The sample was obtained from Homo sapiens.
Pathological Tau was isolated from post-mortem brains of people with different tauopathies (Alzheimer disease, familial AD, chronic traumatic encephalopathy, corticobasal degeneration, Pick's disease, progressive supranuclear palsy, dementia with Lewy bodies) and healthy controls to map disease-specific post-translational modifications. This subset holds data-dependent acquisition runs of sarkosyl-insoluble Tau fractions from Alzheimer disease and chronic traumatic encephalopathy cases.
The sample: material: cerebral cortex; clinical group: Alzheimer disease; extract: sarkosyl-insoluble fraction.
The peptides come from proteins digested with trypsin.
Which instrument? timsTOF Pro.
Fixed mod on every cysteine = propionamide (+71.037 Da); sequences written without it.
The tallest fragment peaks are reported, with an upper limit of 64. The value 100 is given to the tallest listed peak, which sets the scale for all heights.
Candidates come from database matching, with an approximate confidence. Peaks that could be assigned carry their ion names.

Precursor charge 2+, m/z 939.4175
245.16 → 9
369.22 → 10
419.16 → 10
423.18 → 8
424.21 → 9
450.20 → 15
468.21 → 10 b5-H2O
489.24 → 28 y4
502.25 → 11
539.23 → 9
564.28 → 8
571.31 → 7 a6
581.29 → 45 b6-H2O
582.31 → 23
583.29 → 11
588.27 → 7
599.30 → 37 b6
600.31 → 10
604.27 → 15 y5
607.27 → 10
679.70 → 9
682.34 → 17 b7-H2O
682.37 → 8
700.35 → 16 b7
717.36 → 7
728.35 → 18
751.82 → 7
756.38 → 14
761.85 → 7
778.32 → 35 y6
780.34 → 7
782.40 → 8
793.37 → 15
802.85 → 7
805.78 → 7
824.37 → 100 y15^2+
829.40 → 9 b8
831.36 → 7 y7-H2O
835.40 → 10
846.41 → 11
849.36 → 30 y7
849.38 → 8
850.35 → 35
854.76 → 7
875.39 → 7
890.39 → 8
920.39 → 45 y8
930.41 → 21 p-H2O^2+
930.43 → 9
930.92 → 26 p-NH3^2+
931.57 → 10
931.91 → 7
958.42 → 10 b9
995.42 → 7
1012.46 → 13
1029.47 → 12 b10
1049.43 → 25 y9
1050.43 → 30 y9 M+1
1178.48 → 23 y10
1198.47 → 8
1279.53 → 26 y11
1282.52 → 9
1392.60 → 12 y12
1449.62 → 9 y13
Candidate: ETPTGLTEEAACDEGQR
P(correct): 0.99
Competing matches: none
Modifications: only the fixed ones | Error: +5.1 ppm | Precursor neutral mass: 1876.820 Da